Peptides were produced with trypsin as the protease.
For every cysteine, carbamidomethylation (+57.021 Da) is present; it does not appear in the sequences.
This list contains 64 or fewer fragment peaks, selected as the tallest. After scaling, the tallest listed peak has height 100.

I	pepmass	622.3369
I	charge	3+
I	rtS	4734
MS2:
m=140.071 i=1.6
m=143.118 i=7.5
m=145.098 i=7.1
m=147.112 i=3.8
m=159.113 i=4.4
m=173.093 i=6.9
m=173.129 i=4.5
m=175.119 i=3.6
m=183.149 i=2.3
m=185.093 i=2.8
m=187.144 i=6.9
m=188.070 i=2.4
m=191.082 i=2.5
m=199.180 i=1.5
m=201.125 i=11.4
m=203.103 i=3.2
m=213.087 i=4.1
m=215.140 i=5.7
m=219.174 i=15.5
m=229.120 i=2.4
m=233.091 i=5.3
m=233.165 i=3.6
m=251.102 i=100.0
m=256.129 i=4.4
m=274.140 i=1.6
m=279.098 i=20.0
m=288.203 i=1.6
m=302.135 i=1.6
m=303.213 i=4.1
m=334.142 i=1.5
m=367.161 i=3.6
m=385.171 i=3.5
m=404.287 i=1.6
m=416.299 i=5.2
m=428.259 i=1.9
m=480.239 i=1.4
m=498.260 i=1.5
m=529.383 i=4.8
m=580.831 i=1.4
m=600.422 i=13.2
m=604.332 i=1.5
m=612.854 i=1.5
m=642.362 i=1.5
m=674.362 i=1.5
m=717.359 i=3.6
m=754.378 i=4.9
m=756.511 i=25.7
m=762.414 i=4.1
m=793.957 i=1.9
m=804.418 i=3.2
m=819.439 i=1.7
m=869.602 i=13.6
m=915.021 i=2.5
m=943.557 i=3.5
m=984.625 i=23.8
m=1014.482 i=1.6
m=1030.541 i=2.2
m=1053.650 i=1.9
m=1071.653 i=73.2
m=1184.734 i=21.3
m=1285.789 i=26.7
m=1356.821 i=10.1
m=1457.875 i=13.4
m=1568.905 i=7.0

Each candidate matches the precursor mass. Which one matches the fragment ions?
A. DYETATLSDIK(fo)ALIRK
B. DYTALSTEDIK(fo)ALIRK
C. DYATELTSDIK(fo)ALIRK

A, peptide DYETATLSDIK(fo)ALIRK.

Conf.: high, 90%
Annotated peaks: 147.112 y1, 303.213 y2, 416.299 y3, 529.383 y4, 600.422 y5, 756.511 y6, 869.602 y7, 984.625 y8, 1071.653 y9, 1184.734 y10, 1285.789 y11, 1356.821 y12, 1457.875 y13, 793.957 y14++, 279.098 b2, 1053.650 y9-H2O, 1568.905 y14-H2O, 251.102 a2, 145.098 internal TA-CO, 173.093 internal TA, 173.129 internal LS-CO, 187.144 internal TL-CO, 201.125 internal LS, 215.140 internal TL, 229.120 internal DI, 256.129 internal TAT-H2O, 274.140 internal TAT, 302.135 internal ETA